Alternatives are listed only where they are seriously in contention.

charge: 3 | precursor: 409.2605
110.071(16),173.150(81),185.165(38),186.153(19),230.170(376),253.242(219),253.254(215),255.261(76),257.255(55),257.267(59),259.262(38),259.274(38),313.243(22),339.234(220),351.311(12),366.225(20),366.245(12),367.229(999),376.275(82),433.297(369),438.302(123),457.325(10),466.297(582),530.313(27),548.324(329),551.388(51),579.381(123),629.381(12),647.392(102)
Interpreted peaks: imm. H (110.071), tag ion (230.170), a1 (339.234), b1 (367.229), y1 (376.275), y2 (433.297), a2 (438.302), b2 (466.297), y3-H2O (530.313), y3 (548.324), a3 (551.388), b3 (579.381), y4-H2O (629.381), y4 (647.392)
Ranking: {"(+229.16)-HVLVDGK(+229.16)": "very strong, 99%"}
Modified residues: a TMT 6/10/11-plex tag on the N-terminus and a TMT 6/10/11-plex tag on K7; Elemental formula: C50[13C]8H98N12[15N]2O14; Precursor mass error: +0.1 ppm; Intensity explained: 79%; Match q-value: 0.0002

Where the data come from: The sample is from Lathyrus oleraceus subsp. oleraceus. Conditions of this sample: material: seed protein isolate. Cleaved with trypsin. MS instrument: Q Exactive.